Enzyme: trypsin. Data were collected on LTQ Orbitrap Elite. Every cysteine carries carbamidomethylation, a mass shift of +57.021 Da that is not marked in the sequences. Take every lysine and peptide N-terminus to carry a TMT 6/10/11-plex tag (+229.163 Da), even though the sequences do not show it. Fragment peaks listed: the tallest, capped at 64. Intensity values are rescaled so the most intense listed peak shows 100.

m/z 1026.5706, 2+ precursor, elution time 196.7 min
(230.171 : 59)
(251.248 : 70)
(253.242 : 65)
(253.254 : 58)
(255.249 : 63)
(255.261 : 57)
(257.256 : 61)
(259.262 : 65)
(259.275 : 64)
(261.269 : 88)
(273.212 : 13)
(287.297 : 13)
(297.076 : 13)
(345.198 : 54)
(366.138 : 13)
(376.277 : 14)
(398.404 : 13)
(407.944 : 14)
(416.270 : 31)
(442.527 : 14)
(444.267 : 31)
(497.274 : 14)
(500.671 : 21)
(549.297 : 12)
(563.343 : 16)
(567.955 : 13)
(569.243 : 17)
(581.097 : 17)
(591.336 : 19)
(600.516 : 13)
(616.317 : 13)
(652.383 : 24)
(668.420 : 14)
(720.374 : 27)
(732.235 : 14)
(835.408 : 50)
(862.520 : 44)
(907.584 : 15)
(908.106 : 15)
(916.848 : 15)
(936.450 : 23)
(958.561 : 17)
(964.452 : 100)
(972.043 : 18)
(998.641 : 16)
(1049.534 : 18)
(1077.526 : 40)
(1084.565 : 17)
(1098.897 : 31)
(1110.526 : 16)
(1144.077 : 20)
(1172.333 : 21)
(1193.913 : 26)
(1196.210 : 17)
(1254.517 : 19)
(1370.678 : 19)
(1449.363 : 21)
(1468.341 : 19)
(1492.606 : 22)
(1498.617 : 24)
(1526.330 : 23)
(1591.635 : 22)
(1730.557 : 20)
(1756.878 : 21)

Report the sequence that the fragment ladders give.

The 2+ precursor at m/z 1026.5706 corresponds to a neutral mass of 2051.127 Da.

We read the y series from the C-terminus, starting from water plus a proton (19.018):
y1 376.277: +357.259 = K(+229.16)
y3 652.383: +276.106 = a gap that could be E + F
y5 862.520: +210.137 = a gap that could be L/I + P
Going from the last y ion to the whole peptide (MH+): 1189.61 = an unassigned stretch

Reading from the N-terminal end, the b series starts at a proton (1.007):
b1 345.198: +344.191 = D with the terminal +229.16
b2 444.267: +99.069 = V
b3 591.336: +147.069 = F
b4 720.374: +129.038 = E
b5 835.408: +115.034 = D
b6 964.452: +129.044 = E
b7 1077.526: +113.074 = L/I

Across the two ladders, b 1077.526 to the complement of y 862.520: 113.10 = L/I

Reading, N- to C-terminus: DVFEDELL(210.137 Da)(276.106 Da)K (unresolved stretches are given as masses). Each L may be isoleucine.

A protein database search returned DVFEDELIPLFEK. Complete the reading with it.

210.137 Da is PL, whose residues add up to 210.137.
276.106 Da is FE, whose residues add up to 276.111.
Total: 2051.123 Da calculated, 2051.127 Da from the precursor.

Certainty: 99%
Ion assignments:
376.277: y1
652.383: y3
862.520: y5
345.198: b1
444.267: b2
591.336: b3
720.374: b4
835.408: b5
964.452: b6
1077.526: b7
416.270: a2
563.343: a3
936.450: a6
1049.534: a7
230.171: whole tag